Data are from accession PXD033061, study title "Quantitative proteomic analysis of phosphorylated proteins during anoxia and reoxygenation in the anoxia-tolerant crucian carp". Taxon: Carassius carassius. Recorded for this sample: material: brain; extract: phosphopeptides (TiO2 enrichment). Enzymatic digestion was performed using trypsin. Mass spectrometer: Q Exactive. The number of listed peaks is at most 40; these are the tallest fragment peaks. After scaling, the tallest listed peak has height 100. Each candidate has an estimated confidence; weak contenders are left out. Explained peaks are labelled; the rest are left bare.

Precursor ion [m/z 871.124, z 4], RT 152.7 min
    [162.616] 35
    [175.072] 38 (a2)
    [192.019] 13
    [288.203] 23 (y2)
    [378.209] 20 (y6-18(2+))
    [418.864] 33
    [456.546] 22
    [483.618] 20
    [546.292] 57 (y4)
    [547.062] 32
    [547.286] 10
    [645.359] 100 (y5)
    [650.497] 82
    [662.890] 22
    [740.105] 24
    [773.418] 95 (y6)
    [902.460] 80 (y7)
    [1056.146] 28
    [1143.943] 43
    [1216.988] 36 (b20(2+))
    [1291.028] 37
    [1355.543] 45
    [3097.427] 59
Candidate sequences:
#1 DSDDDEEVVHVDRDHFMDEFFEQVEEIR [90%]
Mods: none
Formula: C148H213N39O57S
Share of listed intensity explained: 47%
Cleavages seen: 6 of 27